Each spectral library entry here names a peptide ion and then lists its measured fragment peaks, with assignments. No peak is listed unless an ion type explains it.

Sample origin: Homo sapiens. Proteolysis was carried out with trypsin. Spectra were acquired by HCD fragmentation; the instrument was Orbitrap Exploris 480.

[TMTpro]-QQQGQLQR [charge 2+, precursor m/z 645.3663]
112.087; 1662 (imm(R-NH3))
158.092; 2510 (y1-NH3)
175.119; 10000 (y1)
286.152; 1219 (y2-NH3)
303.178; 802 (y2)
305.215; 1555 (whole tag)
314.147; 1514 (internal QQG)
405.278; 793 (a1)
416.261; 1013 (y3)
433.273; 3411 (b1)
561.332; 1544 (b2)
601.343; 936 (y5)
689.389; 751 (b3)
729.395; 921 (y6)
746.412; 1498 (b4)
857.458; 1072 (y7)
874.472; 1464 (b5)
Certainty: almost certain, 99%

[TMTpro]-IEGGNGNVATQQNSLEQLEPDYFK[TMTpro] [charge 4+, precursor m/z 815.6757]
120.081; 1426 (imm(F))
136.076; 3686 (imm(Y))
305.215; 2347 (whole tag)
371.193; 1041 (internal LEQ)
376.151; 1732 (internal PDY)
418.299; 4955 (b1)
451.320; 10000 (y1)
487.269; 1656 (y5^2)
547.341; 2921 (b2)
598.389; 6005 (y2)
604.362; 1176 (b3)
661.384; 1784 (b4)
761.452; 3830 (y3)
775.427; 1713 (b5)
832.448; 1929 (b6)
876.479; 1999 (y4)
946.492; 6212 (b7)
973.532; 6501 (y5)
1045.561; 3352 (b8)
1116.600; 2109 (b9)
Certainty: almost certain, 99%

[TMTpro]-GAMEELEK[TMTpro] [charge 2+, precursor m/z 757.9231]
305.214; 7824 (whole tag)
362.236; 7150 (b1)
405.278; 2197 (a2)
433.273; 5080 (b2)
451.320; 9805 (y1)
536.318; 1660 (a3)
564.313; 3649 (b3)
580.363; 4116 (y2)
665.360; 1576 (a4)
693.357; 5065 (b4)
693.446; 3788 (y3)
794.403; 2255 (a5)
822.400; 10000 (b5)
822.495; 1696 (y4)
935.482; 4787 (b6)
951.532; 1521 (y5)
1064.526; 4908 (b7)
Certainty: almost certain, 99%